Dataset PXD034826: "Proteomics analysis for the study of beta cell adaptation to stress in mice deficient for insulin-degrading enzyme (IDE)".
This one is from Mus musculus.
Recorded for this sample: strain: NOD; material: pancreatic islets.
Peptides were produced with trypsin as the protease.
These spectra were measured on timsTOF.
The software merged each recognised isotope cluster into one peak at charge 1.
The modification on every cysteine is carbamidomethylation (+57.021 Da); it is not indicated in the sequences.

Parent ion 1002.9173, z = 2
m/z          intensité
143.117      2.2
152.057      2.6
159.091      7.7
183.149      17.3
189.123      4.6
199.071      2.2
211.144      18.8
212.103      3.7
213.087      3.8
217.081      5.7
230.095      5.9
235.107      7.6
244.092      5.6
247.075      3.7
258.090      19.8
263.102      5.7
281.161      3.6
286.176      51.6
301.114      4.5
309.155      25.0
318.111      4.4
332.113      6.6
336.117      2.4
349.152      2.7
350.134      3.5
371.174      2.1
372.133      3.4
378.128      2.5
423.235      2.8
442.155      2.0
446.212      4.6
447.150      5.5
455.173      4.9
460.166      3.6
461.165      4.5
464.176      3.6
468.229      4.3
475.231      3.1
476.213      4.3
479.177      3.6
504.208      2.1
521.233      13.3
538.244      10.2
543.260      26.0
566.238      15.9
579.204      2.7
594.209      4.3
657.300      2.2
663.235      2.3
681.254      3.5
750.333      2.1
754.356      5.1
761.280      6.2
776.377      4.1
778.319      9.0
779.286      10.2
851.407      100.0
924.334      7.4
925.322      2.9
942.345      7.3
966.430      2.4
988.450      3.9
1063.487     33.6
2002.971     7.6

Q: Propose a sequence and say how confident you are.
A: DFSEDQGYPDPPNPCPLG (very strong)

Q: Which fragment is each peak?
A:
y2: 189.123
y3: 286.176
y4: 446.212
y5: 543.260
y6: 657.300
y7: 754.356
y8: 851.407
y9: 966.430
y10: 1063.487
b2: 263.102
b3: 350.134
b4: 479.177
b5: 594.209
b7: 779.286
b8: 942.345
b4-H2O: 461.165
b7-H2O: 761.280
b8-H2O: 924.334
b8-NH3: 925.322
a2: 235.107
int(PL-CO): 183.149
int(SE-H2O): 199.071
int(PL): 211.144
int(PN): 212.103
int(PD): 213.087
int(SE): 217.081
int(PC-CO): 230.095
int(DQ): 244.092
int(PC): 258.090
int(DQG): 301.114
int(PPN): 309.155
int(QGY): 349.152
int(CPL): 371.174
int(NPC): 372.133
int(SEDQ): 460.166
int(DQGY): 464.176
int(PCPL): 468.229
int(PDPPN): 521.233
int(PPNPC): 566.238

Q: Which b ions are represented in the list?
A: b2, b3, b4, b5, b7 and b8.

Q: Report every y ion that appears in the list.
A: y2, y3, y4, y5, y6, y7, y8, y9 and y10.

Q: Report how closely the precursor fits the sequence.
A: The calculated m/z comes out at 1002.9176, for an error of -0.3 ppm.